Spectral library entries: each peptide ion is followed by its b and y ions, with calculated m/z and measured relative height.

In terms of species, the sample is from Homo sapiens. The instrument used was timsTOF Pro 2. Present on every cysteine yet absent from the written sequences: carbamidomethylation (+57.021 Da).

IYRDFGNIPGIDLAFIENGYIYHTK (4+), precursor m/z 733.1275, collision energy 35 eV
385.2194 : 28 = y3
548.2827 : 31 = y4
824.4301 : 5 = y6
842.4225 : 100 = y14 2+
866.4155 : 55 = b7
881.4516 : 39 = y7
976.0016 : 60 = y17 2+
979.4996 : 29 = b8
995.4945 : 29 = y8
1053.5364 : 35 = b19 2+
1124.5371 : 71 = y9
1133.5739 : 18 = b10
1384.6896 : 35 = y11

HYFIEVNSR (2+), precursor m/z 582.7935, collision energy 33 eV
301.1295 : 51 = b2
448.1979 : 89 = b3
475.2623 : 72 = y4
561.2820 : 49 = b4
604.3049 : 65 = y5
690.3246 : 15 = b5
717.3890 : 62 = y6
864.4574 : 100 = y7
990.4680 : 12 = b8
1027.5208 : 41 = y8

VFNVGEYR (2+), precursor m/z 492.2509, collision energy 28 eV
361.1870 : 19 = b3
460.2554 : 21 = b4
524.2463 : 36 = y4
623.3148 : 23 = y5
737.3577 : 100 = y6
884.4261 : 15 = y7